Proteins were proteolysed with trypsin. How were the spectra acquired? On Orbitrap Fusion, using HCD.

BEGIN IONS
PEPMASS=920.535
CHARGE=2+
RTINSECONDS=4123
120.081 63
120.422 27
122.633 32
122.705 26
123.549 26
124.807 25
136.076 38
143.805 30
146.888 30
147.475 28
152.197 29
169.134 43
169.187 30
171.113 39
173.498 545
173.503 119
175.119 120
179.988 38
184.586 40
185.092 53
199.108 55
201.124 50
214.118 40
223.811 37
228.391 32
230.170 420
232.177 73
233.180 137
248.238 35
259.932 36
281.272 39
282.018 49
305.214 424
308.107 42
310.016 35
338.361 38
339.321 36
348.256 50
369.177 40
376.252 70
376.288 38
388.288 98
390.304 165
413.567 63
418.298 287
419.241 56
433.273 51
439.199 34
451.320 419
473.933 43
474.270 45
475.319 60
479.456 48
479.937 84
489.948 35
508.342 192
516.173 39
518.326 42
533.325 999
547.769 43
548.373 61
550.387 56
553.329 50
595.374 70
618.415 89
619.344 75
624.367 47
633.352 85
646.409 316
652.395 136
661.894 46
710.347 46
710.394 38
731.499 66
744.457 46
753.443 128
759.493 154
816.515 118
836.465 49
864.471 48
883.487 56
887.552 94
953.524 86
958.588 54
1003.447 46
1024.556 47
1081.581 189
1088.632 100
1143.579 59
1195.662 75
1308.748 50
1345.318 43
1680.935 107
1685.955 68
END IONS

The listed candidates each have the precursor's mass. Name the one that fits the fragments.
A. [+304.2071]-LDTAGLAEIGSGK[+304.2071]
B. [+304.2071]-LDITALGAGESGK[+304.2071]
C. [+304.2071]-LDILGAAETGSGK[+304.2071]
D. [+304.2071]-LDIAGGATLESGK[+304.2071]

Answer: C

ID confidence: confident
Matched peaks: y_1 451.320, y_2 508.342, y_3 595.374, y_4 652.395, y_5 753.443, y_7 953.524, y_8 1024.556, y_9 1081.581, b_1 418.298, b_2 533.325, b_3 646.409, b_4 759.493, b_5 816.515, b_6 887.552, b_7 958.588, y_6-H2O 864.471, a_1 390.304, a_3 618.415, a_4 731.499, internal LG 171.113, whole tag 305.214